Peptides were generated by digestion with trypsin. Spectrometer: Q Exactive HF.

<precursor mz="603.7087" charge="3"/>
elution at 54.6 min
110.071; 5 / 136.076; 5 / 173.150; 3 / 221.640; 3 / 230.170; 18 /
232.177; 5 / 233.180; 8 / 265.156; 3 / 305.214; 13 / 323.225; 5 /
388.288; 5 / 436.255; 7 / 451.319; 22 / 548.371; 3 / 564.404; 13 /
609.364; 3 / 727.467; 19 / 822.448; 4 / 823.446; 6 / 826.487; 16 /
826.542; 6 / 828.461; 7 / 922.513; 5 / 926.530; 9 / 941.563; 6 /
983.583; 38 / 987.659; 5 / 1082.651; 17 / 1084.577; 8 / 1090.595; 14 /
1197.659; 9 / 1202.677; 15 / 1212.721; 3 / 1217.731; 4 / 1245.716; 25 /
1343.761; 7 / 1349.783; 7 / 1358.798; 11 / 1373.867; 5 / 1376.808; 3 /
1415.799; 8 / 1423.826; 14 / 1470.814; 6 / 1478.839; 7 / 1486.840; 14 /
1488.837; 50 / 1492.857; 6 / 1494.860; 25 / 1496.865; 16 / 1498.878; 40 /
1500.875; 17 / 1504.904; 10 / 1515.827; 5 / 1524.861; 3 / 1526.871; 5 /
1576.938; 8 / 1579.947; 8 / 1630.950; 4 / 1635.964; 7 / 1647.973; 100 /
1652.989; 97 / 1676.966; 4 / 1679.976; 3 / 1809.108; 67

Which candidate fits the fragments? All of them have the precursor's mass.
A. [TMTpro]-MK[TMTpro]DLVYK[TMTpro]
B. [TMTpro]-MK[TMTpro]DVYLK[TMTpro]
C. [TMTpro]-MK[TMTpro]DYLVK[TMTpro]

It is B, [TMTpro]-MK[TMTpro]DVYLK[TMTpro]. Totals of matched b and y ions: 7 for A, 11 for B and 7 for C.

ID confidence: 99%
Peak labels:
* 1809.108 = precursor
* 983.583 = b3
* 1245.716 = b5
* 451.319 = y1
* 727.467 = y3
* 1082.651 = b4
* 305.214 = whole tag
* 564.404 = y2
* 1358.798 = b6
* 436.255 = b1
* 941.563 = y5
* 826.542 = y4
* 1373.867 = y6
* 136.076 = immonium Y